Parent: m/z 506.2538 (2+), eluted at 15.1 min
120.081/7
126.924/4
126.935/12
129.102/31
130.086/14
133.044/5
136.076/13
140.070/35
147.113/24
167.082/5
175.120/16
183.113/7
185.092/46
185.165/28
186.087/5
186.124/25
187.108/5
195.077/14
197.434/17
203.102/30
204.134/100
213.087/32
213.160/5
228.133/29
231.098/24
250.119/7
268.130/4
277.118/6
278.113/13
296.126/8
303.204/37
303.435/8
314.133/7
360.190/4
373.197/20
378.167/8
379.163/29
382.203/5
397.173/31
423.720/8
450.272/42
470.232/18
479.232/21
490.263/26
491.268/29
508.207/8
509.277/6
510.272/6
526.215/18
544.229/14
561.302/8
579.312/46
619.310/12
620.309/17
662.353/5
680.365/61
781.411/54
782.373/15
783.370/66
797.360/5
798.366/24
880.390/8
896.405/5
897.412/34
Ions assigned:
ion	m/z
y1 +K	147.113
y2 +G	204.134
y3 +V	303.204
y4 +F	450.272
y5 +E	579.312
y6 +T	680.365
y7 +T	781.411
b2 +ET	231.098
y1-H2O	129.102
y1-NH3	130.086
y2-H2O	186.124
y2-NH3	187.108
y5-H2O	561.302
y6-H2O	662.353
y7-H2O++	382.203
b2-H2O	213.087
b3-H2O	314.133
b5-H2O	544.229
a2	203.102
EF internal	277.118
TEF internal	378.167
immonium F	120.081
Putative IDs:
- ETTTEFVGK, probability 99%
Modifications: none; Calculated mass: 1010.4920 Da; Error: +1.0 ppm; Matched intensity: 46%; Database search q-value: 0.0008; Protein match: Translocon-associated protein subunit alpha (SSR1, A0A2B4RZZ2); Protein positions: 293-301; Taxon: Stylophora pistillata; Measured neutral mass: 1010.493 Da

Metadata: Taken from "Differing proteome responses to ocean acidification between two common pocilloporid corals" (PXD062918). Sampled organism(s): Stylophora pistillata. Sample details: material: whole body tissue; treatment: seawater pCO2 ~940 ppm; time: 62 days; medium: seawater at 28 C; method: Q Exactive HF, label-free. For digestion, trypsin was used. Fragmentation = HCD.